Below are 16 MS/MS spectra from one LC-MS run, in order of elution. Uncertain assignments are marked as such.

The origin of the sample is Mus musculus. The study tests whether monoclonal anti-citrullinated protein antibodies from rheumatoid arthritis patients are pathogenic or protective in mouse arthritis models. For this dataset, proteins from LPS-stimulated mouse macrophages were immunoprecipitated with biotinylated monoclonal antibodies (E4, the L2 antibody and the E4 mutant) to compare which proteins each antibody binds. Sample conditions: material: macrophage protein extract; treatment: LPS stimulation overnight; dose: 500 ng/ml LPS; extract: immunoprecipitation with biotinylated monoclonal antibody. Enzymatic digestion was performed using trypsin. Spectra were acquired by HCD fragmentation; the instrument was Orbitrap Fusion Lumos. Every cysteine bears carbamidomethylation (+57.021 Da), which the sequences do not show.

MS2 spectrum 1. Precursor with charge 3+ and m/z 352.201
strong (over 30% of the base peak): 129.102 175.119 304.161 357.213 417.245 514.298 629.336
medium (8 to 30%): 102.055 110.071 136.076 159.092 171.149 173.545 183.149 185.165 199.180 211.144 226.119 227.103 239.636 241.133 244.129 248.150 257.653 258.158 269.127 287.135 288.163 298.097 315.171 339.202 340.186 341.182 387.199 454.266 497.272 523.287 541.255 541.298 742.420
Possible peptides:
  PEKVSIPER (0.75)
Labelled peaks:
102.055 Imm-E
175.119 y1
227.103 b2
257.653 y4++
287.135 y2-NH3
304.161 y2
339.202 internal-EKV-H2O
340.186 internal-IPE
357.213 internal-EKV
454.266 b4
497.272 y4-NH3
514.298 y4
523.287 b5-H2O
541.298 b5

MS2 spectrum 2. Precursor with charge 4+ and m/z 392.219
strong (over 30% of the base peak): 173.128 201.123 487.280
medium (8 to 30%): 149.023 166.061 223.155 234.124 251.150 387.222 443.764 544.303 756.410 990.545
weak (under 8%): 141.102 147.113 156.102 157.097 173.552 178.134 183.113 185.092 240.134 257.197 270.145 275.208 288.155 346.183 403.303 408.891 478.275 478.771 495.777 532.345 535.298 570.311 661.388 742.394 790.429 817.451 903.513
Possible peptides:
  DLLHPSLEEEKKK (0.99)
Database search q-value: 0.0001
Labelled peaks:
147.113 y1
201.123 a2
240.134 b4++
257.197 y2-H2O
275.208 y2
403.303 y3
408.891 y10+++
495.777 y8++
532.345 y4
535.298 y9-H2O++
544.303 y9++
661.388 y5
790.429 y6
903.513 y7
990.545 y8

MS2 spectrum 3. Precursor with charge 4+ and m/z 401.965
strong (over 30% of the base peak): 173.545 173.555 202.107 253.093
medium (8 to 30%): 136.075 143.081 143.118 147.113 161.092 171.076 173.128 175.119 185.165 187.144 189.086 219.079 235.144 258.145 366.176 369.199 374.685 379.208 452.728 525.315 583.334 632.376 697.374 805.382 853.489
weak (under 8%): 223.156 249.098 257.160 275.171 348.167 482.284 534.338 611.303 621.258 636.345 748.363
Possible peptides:
  LDHIDGTSLQHLQK (0.90)
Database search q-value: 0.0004
Labelled peaks:
147.113 y1
257.160 y2-H2O
258.145 y2-NH3
275.171 y2
348.167 b3-H2O
366.176 b3
525.315 y4
636.345 y5-NH3
853.489 y7

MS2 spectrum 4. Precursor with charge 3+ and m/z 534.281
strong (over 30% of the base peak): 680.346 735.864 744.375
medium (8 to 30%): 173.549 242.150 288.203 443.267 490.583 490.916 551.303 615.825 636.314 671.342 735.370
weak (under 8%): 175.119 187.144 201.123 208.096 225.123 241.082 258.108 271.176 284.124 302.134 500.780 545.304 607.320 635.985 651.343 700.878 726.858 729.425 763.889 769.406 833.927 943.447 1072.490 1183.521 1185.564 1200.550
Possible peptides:
  IQEETDRLAQELR (0.99)
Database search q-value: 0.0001
Labelled peaks:
175.119 y1
225.123 b2-NH3
242.150 b2
258.108 internal-QE
271.176 y2-NH3
288.203 y2
443.267 y7++
500.780 y8++
545.304 y4
551.303 y9++
615.825 y10++
671.342 y11-H2O++
680.346 y11++
729.425 y6
735.370 y12-H2O++
735.864 y12-NH3++
744.375 y12++

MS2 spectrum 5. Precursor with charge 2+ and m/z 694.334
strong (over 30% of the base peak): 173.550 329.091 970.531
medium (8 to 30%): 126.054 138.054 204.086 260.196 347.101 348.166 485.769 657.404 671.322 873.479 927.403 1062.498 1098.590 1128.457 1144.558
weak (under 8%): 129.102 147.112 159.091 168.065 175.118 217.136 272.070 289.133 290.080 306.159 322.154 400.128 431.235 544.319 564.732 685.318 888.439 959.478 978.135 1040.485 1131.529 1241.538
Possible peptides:
  ECGAPSELLQQR (0.99)
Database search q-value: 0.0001
Labelled peaks:
175.118 y1
272.070 b2-H2O
290.080 b2
329.091 b3-H2O
347.101 b3
400.128 b4-H2O
431.235 y3
485.769 y8++
544.319 y4
657.404 y5
873.479 y7
970.531 y8
1098.590 y10

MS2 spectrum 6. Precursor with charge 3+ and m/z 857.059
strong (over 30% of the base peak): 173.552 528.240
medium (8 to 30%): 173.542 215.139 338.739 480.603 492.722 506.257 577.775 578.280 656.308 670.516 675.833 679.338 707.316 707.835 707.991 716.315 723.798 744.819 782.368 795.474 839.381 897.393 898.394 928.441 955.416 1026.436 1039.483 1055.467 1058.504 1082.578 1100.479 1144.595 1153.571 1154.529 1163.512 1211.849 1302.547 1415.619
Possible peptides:
  CPGGFSQHLAVISDGCQVSYCVK (0.90)
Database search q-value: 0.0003
Labelled peaks:
492.722 b9++
528.240 b10++
577.775 b11++
578.280 b11++ 13C
656.308 y5
1026.436 y8-NH3
1055.467 b10
1100.479 y9
1154.529 b11
1302.547 y11
1415.619 y12

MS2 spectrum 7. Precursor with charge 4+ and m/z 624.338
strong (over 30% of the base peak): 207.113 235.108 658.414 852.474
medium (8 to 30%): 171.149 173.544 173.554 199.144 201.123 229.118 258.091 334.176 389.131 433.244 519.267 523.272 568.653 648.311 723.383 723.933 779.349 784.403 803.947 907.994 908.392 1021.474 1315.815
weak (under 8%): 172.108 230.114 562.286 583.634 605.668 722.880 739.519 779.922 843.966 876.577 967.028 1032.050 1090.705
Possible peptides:
  SFVVETQPCMPQTLHRPLILK (0.99)
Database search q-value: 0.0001
Labelled peaks:
171.149 internal-VV-CO
199.144 internal-VV
207.113 a2
230.114 internal-TQ
235.108 b2
258.091 internal-PC
334.176 b3
389.131 internal-PCM
433.244 b4
562.286 b5
568.653 y14+++
658.414 y11++
723.933 y12++
739.519 y6
803.947 y13++
843.966 y14-NH3++
852.474 y14++
876.577 y7
907.994 y15-NH3++
967.028 y16++
1090.705 y9
1315.815 y11
Probably co-isolated: EVLEMESAWR/2 at m/z 625.30, with b2 229.118, y4 519.267, y5 648.311, y6 779.349, y7 908.392, y8 1021.474

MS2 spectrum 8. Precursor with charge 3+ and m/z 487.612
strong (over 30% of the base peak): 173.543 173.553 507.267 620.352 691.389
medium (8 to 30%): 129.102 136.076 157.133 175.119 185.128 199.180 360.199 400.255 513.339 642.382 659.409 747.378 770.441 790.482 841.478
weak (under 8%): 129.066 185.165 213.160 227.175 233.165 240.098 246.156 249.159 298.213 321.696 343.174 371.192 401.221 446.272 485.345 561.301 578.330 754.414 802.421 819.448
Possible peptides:
  KASLLEQALFNAR (0.99)
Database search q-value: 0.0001
Labelled peaks:
157.133 internal-AL-CO
175.119 y1
185.128 internal-AL
199.180 internal-LL-CO
227.175 internal-LL
246.156 y2
321.696 b6++
343.174 y3-NH3
360.199 y3
371.192 internal-LEQ
400.255 b4
485.345 a5
507.267 y4
513.339 b5
620.352 y5
642.382 b6
691.389 y6
770.441 b7
802.421 y7-NH3
819.448 y7
841.478 b8

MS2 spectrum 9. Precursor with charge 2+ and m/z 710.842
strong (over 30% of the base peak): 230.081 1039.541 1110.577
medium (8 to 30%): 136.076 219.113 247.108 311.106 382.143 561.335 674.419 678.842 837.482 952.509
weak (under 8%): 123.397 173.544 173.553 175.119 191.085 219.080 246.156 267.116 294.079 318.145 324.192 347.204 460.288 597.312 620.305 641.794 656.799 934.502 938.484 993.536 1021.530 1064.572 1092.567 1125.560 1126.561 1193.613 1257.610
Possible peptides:
  FM(ox)SISDVSTYVR (0.80)
  FM(ox)SSIDVSTYVR (0.05)
Two adjacent residues could be the other way round.
Labelled peaks, assuming the first:
136.076 Imm-Y
175.119 y1
267.116 a2
318.145 b3-CH4SO
382.143 b3
678.842 precursor-CH4SO++
1021.530 y9-H2O
1039.541 y9
1126.561 y10

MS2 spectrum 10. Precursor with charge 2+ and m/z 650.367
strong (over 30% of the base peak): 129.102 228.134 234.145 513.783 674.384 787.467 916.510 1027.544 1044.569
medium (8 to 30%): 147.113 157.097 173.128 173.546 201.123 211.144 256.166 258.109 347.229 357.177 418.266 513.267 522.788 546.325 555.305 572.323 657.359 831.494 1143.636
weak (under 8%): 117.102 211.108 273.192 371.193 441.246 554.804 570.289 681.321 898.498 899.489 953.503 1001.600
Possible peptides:
  TLAPTAAGAPSSKK (0.90)
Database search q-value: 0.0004
Labelled peaks:
129.102 y1-H2O
147.113 y1
546.325 y5
555.305 b6
657.359 y7-NH3
674.384 y7
899.489 y10-H2O

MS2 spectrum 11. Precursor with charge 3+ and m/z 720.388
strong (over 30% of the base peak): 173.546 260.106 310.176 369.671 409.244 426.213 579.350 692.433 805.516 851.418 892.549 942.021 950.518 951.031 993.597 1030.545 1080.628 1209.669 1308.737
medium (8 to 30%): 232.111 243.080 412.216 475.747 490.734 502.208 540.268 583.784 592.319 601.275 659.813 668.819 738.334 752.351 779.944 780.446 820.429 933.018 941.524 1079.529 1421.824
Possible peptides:
  VCQNVHLVESTSLLGLVYK (0.99)
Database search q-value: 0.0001
Labelled peaks:
232.111 a2
260.106 b2
310.176 y2
369.671 b6++
409.244 y3
426.213 b7++
475.747 b8++
502.208 b4
540.268 b9++
579.350 y5
583.784 b10++
601.275 b5
668.819 b12-H2O++
692.433 y6
738.334 b6
779.944 y14++
780.446 y14++ 13C
805.516 y7
851.418 b7
892.549 y8
941.524 y17-H2O++
942.021 y17-NH3++
993.597 y9
1030.545 y18++
1079.529 b9
1080.628 y10
1209.669 y11
1308.737 y12
1421.824 y13

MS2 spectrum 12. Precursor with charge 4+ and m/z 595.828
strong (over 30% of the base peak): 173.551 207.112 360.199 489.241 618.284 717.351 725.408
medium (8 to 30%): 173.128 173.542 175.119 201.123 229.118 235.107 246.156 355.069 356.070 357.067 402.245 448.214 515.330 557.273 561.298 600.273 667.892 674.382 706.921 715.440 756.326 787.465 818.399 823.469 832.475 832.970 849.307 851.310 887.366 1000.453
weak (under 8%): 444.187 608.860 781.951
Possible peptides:
  SFGELLHKPLLVDLTVEEGQR (0.90)
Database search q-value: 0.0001
Labelled peaks:
173.128 internal-TV-CO
175.119 y1
201.123 internal-TV
207.112 a2
229.118 internal-DL
235.107 b2
360.199 y3
489.241 y4
600.273 y5-H2O
618.284 y5
667.892 b12++
717.351 y6
725.408 b13++
781.951 b14++
818.399 y7
823.469 b15-H2O++
832.475 b15++
832.970 b15++ 13C

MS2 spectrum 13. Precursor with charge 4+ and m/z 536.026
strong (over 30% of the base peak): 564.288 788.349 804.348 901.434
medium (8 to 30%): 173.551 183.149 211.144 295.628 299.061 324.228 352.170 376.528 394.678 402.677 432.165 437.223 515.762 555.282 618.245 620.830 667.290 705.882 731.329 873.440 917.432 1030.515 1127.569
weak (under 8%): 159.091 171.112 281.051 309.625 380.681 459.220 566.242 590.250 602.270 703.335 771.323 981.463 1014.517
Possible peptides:
  CDRWLGILPLLHTCMQK (0.99)
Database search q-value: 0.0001
Labelled peaks:
159.091 Imm-W
171.112 internal-LG
183.149 internal-LP-CO
211.144 internal-LP
309.625 b4++
324.228 internal-ILP
376.528 y9+++
394.678 b6++
402.677 y6++
432.165 b3
459.220 y7++
515.762 y8++
555.282 y9-H2O++
564.288 y9++
566.242 y4
590.250 a4
618.245 b4
620.830 y10++
667.290 y5
703.335 a5
705.882 y12++
731.329 b5
771.323 b6-NH3
788.349 b6
804.348 y6
873.440 a7
901.434 b7
917.432 y7
1014.517 b8
1030.515 y8
1127.569 y9

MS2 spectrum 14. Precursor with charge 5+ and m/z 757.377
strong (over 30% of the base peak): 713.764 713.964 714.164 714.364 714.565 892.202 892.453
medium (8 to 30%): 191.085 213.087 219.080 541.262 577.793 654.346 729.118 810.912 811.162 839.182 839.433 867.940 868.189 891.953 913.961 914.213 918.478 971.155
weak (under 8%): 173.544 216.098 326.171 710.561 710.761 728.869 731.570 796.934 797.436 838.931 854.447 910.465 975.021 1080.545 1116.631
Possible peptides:
  MSPDLSQIPSKDLDCFIQDHLRPSPQFQQQVK (0.60)
Labelled peaks:
191.085 a2
219.080 b2
713.764 y30^5
713.964 y30^5 13C
714.164 y30^5 13C2
714.364 y30^5 13C3
796.934 y13++
797.436 y13++ 13C
854.447 y14++
918.478 y15++
971.155 y24+++
975.021 y16++
1080.545 y27+++

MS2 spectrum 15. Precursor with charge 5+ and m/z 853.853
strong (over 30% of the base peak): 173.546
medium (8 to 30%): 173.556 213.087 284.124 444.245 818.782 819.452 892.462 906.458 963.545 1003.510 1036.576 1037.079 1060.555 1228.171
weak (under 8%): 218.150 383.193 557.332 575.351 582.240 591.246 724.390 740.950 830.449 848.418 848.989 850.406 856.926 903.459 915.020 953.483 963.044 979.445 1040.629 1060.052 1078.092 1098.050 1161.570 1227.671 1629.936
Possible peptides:
  NAQDKQELHLFMLSGVPDAVFDLTDLDVLKLELIPEAK (0.90)
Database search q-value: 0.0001
Labelled peaks:
218.150 y2
284.124 internal-PDA
383.193 internal-VPDA
444.245 y4
557.332 y5
740.950 y13++
818.782 y22+++
848.418 b15-NH3++
848.989 y15++
856.926 b15++
906.458 b16++
963.044 y17++
963.545 y17++ 13C
1036.576 y18++
1037.079 y18++ 13C
1040.629 y9
1227.671 y22++
1228.171 y22++ 13C

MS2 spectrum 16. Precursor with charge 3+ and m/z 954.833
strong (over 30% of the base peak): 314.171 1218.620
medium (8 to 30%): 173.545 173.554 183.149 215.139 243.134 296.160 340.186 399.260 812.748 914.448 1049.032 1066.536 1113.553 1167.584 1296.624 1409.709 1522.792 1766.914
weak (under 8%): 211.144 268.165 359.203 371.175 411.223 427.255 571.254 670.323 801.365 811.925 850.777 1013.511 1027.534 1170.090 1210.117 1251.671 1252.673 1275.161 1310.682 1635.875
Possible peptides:
  EIALPIEACVMLLLETGMKEEGLFR (0.99)
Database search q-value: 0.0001
Labelled peaks:
183.149 internal-LP-CO
211.144 internal-LP
215.139 a2
243.134 b2
296.160 b3-H2O
314.171 b3
340.186 internal-PIE
399.260 a4
411.223 internal-PIEA
427.255 b4
571.254 internal-PIEAC
670.323 internal-PIEACV
1013.511 y17++
1049.032 y18++
1066.536 y9
1113.553 y19++
1167.584 y10
1170.090 y20++
1210.117 y21-NH3++
1218.620 y21++
1275.161 y22++
1296.624 y11
1310.682 y23++
1409.709 y12
1522.792 y13
1635.875 y14
1766.914 y15